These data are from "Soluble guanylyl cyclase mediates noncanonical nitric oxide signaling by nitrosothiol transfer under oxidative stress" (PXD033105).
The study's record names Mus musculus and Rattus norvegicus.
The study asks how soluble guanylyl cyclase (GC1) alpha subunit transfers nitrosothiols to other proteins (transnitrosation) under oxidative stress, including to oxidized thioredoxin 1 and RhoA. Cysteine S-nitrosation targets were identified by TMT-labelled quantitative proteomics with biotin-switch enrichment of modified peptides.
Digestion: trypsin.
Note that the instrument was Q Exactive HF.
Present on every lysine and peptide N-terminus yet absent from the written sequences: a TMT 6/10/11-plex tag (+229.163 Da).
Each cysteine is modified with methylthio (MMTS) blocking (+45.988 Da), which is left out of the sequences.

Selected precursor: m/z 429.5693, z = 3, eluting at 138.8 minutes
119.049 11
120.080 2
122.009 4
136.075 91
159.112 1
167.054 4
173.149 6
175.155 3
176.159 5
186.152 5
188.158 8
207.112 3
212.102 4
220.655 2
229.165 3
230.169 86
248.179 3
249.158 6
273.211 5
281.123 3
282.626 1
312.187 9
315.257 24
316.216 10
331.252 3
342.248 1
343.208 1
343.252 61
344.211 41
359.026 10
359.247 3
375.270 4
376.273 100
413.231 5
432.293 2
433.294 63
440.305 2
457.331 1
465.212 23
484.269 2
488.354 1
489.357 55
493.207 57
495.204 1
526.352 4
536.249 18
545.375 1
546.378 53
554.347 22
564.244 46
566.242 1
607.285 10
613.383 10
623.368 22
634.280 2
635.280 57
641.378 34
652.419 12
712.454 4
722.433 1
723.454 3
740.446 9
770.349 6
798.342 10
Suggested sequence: NCAAYLK (near certain, 99%)
Mods: only the fixed ones
Elemental formula: C51[13C]8H97N11[15N]2O14S2
Error: -5.3 ppm
Intensity explained: 59%
Backbone bonds with an ion: 6 of 6
Fragment matches:
Imm-Y: 136.075
whole tag: 230.169
a1: 316.216
b1: 344.211
y1-NH3: 359.247
y1: 376.273
a2: 465.212
y2: 489.357
b2: 493.207
a3: 536.249
b3: 564.244
a4: 607.285
b4: 635.280
y3: 652.419
y4: 723.454
a5: 770.349
b5: 798.342
Likely also present: LPNSVLGK (3+, m/z 429.28): y2 433.294, b2 440.305, y3 546.378, b3 554.347, b4 641.378, b5 740.446